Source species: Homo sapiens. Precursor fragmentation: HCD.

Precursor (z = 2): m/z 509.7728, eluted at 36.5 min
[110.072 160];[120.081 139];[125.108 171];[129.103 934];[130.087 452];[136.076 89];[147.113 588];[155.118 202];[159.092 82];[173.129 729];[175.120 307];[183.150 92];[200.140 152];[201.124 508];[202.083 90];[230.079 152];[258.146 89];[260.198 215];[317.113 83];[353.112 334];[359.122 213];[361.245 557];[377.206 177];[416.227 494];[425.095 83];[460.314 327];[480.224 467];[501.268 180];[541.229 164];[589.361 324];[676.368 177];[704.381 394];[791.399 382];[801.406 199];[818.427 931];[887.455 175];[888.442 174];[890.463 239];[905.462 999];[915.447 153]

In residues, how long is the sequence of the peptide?
It contains 9 residues.

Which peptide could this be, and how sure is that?
LSNDEVTIK
Match confidence: high, 90%

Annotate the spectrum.
y1 +K at 147.113, y2 +I at 260.198, y3 +T at 361.245, y4 +V at 460.314, y5 +E at 589.361, y6 +D at 704.381, y7 +N at 818.427, y8 +S at 905.462, b2 +LS at 201.124, y1-H2O at 129.103, y1-NH3 at 130.087, y7-NH3 at 801.406, y8-H2O at 887.455, y8-NH3 at 888.442, b5-H2O at 541.229, a2 at 173.129, internal SN at 202.083, internal ND at 230.079, internal SND at 317.113, internal NDE at 359.122

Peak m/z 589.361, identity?
m/z 589.361 is y5: the last 5 residues (EVTIK), charge 1+.

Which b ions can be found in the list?
b2.